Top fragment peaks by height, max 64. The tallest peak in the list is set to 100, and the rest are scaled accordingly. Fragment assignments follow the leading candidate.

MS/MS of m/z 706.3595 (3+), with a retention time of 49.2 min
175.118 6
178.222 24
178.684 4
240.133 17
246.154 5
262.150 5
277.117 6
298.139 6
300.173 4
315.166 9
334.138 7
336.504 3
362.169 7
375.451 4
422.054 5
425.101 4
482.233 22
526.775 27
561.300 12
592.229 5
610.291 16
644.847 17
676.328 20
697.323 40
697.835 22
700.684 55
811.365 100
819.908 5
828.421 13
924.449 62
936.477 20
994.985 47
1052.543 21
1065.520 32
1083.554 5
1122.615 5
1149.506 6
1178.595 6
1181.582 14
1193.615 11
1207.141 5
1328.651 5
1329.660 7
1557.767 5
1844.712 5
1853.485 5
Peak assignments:
y1 175.118
y2 262.150
y4 482.233
y5 610.291
y6 697.323
y7 811.365
y8 924.449
y9 1052.543
y9²⁺ 526.775
y10 1181.582
y11 1328.651
y14²⁺ 828.421
y17²⁺ 994.985
b3 315.166
b5 561.300
b6 676.328
b8 936.477
b9 1065.520
b10 1193.615
y14-NH3²⁺ 819.908
b3-NH3 298.139
b11-H2O²⁺ 644.847
precursor-NH3³⁺ 700.684
internal EF 277.117
internal GEF 334.138
internal FVD 362.169
y11 iso1 1329.660
Sequence: KGEFVDLFEKLNSQGYSR - 99%
Modified residues: none
Theoretical neutral mass: 2116.0589 Da
Error: -1.1 ppm
Explained intensity: 81%
Cleavages seen: 15 of 17
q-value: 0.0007
Protein's organism: Mycolicibacterium smegmatis
Precursor neutral mass: 2116.057 Da
Residues the ladder does not order: G2-E3, G15-Y16

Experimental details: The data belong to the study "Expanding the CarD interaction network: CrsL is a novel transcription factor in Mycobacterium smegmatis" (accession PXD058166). organism=Mycolicibacterium smegmatis. Recorded for this sample: material: cells; genotype: wild type (untagged); time: exponential phase (6 h); medium: Middlebrook 7H9 with 0.2% glycerol and 0.05% Tween 80; extract: anti-FLAG immunoprecipitation eluate. Protease: trypsin. Instrument: Orbitrap Fusion Lumos (fragmentation by HCD).